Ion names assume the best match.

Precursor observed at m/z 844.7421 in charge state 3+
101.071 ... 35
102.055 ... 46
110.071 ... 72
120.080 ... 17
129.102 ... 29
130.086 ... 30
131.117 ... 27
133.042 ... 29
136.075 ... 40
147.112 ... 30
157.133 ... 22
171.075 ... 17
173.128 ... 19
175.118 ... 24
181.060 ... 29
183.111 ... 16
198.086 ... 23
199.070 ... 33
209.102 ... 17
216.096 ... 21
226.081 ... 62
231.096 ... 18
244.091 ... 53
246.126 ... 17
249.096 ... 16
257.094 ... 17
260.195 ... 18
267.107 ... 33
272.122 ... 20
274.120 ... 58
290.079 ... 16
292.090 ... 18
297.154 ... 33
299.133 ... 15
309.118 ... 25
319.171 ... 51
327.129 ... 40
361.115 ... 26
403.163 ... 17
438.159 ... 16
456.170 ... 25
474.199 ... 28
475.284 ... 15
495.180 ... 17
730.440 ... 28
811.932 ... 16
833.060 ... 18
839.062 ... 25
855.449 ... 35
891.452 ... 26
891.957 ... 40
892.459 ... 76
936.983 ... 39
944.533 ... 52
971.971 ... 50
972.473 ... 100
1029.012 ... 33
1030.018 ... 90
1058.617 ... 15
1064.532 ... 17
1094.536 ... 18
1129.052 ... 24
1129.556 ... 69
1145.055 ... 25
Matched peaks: 147.112 -> y1 +K, 260.195 -> y2 +I, 475.284 -> y4 +QS, 730.440 -> y7 +GVV, 944.533 -> y9 +VN(deam), 811.932 -> y15++, 855.449 -> y16++ +S, 936.983 -> y17++ +Y, 1030.018 -> y19++ +GE, 1094.536 -> y20++ +E, 1145.055 -> y21++ +T, 244.091 -> b2 +EN, 129.102 -> y1-H2O, 130.086 -> y1-NH3, 226.081 -> b2-H2O, 327.129 -> b3-H2O, 456.170 -> b4-H2O, 102.055 -> a1, 216.096 -> a2, 839.062 -> precursor-NH3+++, 272.122 -> int VN(deam)G, 101.071 -> imm Q, 110.071 -> imm H, 136.075 -> imm Y
Best match: ENTEGEYSGIEHEIVN(deam)GVVQSIK, fairly high
Modifications: deamidation on N16; Share of listed intensity explained: 43%; Backbone bonds with an ion: 11 of 22; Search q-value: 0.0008; Species: Brugia malayi; Precursor neutral mass: 2531.204 Da; Order taken from the database: E1-N2, G5-E6, G9-I14, V15-N16, G17-V19, Q20-S21

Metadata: Sample: Brugia malayi. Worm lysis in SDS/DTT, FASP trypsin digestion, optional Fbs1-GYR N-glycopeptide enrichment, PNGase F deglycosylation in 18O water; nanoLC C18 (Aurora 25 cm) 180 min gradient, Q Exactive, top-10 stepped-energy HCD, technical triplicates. Conditions of this sample: material: whole worms; time: adult male; treatment: PNGase F deglycosylation in 18O water; extract: total tryptic peptides (no enrichment). Proteolysis was carried out with trypsin. Tandem mass spectra were obtained on Q Exactive.